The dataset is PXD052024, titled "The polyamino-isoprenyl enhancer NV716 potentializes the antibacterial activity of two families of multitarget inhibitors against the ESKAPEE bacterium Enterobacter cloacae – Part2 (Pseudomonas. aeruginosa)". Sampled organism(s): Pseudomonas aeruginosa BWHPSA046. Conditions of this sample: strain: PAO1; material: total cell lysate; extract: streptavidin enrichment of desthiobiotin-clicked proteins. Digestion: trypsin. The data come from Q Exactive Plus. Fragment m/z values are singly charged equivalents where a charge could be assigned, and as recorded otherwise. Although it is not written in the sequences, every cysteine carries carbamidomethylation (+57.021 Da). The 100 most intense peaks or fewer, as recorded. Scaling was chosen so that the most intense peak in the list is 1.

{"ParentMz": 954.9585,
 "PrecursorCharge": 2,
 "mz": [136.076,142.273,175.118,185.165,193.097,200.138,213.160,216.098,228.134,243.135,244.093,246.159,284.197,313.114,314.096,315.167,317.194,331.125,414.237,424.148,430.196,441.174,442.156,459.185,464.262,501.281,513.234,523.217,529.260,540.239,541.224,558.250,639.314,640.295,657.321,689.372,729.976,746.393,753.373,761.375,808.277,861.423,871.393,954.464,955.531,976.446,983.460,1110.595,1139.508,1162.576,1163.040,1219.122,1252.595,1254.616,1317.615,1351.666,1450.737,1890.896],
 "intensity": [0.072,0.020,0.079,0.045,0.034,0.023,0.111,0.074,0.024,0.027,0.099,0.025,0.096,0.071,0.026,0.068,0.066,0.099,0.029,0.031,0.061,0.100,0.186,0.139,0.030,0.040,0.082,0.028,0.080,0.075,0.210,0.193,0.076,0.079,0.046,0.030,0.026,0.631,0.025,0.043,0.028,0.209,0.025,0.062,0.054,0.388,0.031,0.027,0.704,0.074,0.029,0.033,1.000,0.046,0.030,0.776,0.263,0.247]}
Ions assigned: 1252.595 = y_12 | 1351.666 = y_13 | 1139.508 = y_11 | 746.393 = y_8 | 976.446 = y_10 | 1450.737 = y_14 | 541.224 = b_5-17 | 861.423 = y_9 | 558.250 = b_5 | 442.156 = b_4-17 | 459.185 = b_4 | 213.160 = internal-VL | 441.174 = b_4-18 | 244.093 = b_2 | 331.125 = b_3 | 175.118 = y_1 | 640.295 = b_6-17 | 639.314 = b_6-18 | 540.239 = b_5-18 | 216.098 = a_2 | 136.076 = imm(Y) | 313.114 = b_3-18 | 315.167 = internal-SQV | 317.194 = y_3 | 430.196 = internal-DSQV | 657.321 = b_6 | 185.165 = internal-VL-28 | 689.372 = y_7 | 464.262 = y_4 | 1317.615 = b_12 | 414.237 = internal-SQVV | 314.096 = b_3-17 | 246.159 = y_2 | 753.373 = b_7-17 | 228.134 = internal-QV | 200.138 = internal-QV-28
Ranking: {"QDSQVVLYDDGPGAFAAR": "almost certain, 99%"}
Modifications: none; Precursor mass error: +0.6 ppm; Share of listed intensity explained: 84%; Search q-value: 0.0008; Protein match: Probable 3-mercaptopyruvate sulfurtransferase (sseA, Q9I452); Protein positions: 88-105; Species: Pseudomonas aeruginosa; Observed mass: 1907.902 Da; Residues the ladder does not order: Q1-D2, G13-A14